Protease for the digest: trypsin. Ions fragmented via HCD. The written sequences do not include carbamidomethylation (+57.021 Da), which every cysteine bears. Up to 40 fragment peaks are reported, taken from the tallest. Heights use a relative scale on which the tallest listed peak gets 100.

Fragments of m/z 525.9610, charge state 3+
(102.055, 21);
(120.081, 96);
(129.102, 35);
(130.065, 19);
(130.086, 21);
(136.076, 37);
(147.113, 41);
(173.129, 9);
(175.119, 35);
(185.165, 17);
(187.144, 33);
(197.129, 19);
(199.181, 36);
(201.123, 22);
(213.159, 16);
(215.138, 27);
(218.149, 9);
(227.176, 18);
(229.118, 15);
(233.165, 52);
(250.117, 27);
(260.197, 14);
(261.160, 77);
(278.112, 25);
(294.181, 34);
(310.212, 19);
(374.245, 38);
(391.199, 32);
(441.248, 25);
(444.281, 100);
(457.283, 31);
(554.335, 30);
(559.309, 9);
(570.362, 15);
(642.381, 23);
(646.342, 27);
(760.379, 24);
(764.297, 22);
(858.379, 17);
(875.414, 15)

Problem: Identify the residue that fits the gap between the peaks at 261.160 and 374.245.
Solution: Between the peaks lies a gap of 113.085, matching leucine or isoleucine (L/I), for which the residue mass is 113.084.

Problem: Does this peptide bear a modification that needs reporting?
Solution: No modifications to list.

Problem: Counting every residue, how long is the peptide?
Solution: The peptide is 14 residues long.

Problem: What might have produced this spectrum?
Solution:
* IFLITLDNSDPSLK (99%)

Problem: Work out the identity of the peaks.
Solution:
m/z 147.113: y1
m/z 260.197: y2
m/z 444.281: y4
m/z 559.309: y5
m/z 646.342: y6
m/z 760.379: y7
m/z 875.414: y8
m/z 261.160: b2
m/z 374.245: b3
m/z 129.102: y1-H2O
m/z 130.086: y1-NH3
m/z 858.379: y8-NH3
m/z 570.362: b5-H2O
m/z 233.165: a2
m/z 173.129: int(SL-CO)
m/z 187.144: int(IT-CO)
m/z 197.129: int(IT-H2O)
m/z 199.181: int(LI-CO)
m/z 201.123: int(SL)
m/z 215.138: int(IT)
m/z 227.176: int(LI)
m/z 229.118: int(LD)
m/z 120.081: Imm-F

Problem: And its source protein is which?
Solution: Ubiquitin conjugation factor E4 A (UBE4A, Q14139), residues 91 to 104.